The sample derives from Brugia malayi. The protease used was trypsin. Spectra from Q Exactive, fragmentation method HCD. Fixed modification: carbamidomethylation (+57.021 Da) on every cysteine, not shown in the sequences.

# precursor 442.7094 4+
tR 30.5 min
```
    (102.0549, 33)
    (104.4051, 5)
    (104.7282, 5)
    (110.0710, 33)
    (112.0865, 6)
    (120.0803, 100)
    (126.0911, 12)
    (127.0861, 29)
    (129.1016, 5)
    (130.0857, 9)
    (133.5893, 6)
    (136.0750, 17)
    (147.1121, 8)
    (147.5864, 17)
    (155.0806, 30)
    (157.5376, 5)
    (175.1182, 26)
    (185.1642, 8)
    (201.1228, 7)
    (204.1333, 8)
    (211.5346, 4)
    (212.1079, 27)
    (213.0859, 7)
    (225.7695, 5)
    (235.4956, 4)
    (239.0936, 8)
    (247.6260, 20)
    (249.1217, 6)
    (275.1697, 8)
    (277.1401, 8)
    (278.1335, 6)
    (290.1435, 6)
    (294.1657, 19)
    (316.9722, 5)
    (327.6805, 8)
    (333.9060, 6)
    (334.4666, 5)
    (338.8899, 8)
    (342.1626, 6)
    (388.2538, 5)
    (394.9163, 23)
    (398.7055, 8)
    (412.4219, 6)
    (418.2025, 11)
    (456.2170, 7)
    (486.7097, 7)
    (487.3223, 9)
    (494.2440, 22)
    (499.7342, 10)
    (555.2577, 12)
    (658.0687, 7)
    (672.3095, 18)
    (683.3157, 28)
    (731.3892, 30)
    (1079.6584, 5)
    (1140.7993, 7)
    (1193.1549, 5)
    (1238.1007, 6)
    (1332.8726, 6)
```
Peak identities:
mz,ion
175.1182,y1
290.1435,y2
418.2025,y3
555.2577,y4
278.1335,y4^2+
683.3157,y6
342.1626,y6^2+
398.7055,y7^2+
456.2170,y8^2+
499.7342,y9^2+
294.1657,b2
147.5864,b2^2+
212.1079,b3^2+
494.2440,b4
247.6260,b4^2+
486.7097,b8^2+
277.1401,b2-NH3
102.0549,immonium E
110.0710,immonium H
112.0865,immonium R-NH3
120.0803,immonium F
Putative peptide: RHEAFESDLGAHQDR, 0.99
Modified residues: none; Elemental formula: C73H110N26O26; Explained intensity: 54%; Bonds covered: 11 of 14; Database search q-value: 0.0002; Species: Brugia malayi; Precursor neutral mass: 1766.808 Da